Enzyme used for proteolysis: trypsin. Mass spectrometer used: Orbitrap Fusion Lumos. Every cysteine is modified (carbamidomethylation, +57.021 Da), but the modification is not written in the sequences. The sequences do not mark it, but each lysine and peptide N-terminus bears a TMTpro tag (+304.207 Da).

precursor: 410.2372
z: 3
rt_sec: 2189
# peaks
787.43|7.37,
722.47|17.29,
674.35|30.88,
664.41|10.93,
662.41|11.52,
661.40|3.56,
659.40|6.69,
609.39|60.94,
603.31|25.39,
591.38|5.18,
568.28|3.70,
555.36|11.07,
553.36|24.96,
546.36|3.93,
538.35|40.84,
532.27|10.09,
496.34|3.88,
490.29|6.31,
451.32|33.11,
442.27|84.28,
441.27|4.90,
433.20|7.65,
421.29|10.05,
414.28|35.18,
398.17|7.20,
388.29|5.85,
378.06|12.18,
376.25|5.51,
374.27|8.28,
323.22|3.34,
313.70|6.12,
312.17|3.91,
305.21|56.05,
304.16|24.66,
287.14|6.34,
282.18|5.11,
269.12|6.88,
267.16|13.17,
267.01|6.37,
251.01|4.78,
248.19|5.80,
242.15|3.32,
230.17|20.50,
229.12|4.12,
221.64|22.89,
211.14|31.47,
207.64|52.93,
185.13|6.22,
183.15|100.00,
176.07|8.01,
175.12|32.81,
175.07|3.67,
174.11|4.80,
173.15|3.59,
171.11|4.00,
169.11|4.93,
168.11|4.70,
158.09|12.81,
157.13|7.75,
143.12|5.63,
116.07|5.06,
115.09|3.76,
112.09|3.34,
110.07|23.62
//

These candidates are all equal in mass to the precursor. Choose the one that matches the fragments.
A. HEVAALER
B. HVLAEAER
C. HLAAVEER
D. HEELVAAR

Choice C, HLAAVEER.

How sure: 99%
Labelled peaks: {"442.27": "b(1)", "305.21": "whole tag", "414.28": "a(1)", "175.12": "y(1)", "674.35": "y(6)", "603.31": "y(5)", "304.16": "y(2)", "110.07": "immonium H", "221.64": "b(1)++", "158.09": "y(1)-NH3", "555.36": "b(2)", "532.27": "y(4)", "433.20": "y(3)", "787.43": "y(7)", "287.14": "y(2)-NH3", "313.70": "b(3)++", "112.09": "immonium R-NH3", "242.15": "AAV internal"}